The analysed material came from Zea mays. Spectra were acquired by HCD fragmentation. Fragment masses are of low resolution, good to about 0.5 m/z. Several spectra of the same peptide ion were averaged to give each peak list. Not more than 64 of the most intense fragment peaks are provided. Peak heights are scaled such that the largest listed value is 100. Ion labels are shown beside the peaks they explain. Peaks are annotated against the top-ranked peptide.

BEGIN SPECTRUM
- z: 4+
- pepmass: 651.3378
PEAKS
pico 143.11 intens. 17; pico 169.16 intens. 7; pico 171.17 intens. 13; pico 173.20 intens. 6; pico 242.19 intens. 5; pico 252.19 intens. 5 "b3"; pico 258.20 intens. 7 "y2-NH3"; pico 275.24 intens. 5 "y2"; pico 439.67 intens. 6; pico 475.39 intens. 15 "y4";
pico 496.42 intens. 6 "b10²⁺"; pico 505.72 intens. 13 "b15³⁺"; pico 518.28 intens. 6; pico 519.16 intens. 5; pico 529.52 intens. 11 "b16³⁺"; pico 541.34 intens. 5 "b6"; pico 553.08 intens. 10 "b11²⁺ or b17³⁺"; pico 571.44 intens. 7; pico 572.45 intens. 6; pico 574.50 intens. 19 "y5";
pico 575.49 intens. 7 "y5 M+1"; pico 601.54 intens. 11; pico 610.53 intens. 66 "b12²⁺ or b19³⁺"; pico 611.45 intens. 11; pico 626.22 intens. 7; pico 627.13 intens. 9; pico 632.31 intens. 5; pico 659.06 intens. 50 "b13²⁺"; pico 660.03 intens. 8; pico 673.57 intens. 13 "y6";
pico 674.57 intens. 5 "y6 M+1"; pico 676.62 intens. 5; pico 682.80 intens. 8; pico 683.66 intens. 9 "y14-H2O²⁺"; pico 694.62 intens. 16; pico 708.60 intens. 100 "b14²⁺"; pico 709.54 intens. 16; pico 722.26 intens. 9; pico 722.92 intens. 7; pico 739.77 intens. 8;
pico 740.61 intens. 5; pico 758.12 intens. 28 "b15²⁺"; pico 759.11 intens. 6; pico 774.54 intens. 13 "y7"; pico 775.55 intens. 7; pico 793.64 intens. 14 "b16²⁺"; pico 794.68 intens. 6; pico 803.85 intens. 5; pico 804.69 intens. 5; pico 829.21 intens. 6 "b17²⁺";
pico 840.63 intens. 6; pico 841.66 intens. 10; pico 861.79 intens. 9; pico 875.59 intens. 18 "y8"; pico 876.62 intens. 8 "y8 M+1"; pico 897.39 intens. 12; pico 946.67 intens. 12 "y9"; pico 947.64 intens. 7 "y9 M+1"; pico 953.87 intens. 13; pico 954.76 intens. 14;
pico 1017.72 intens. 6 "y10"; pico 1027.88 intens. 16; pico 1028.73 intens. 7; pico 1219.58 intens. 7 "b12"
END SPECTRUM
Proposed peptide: GGHAAM[+15.9949]PHESIDPVVAAATTVVSLQK
Reliability: 99%
Runners-up: n/a
Chemical formula: C112H184N32O37S | Explained intensity: 59% | Order not shown by the fragments: G1-H3, A4-M6, P7-S10, I11-D12, S23-L24, Q25-K26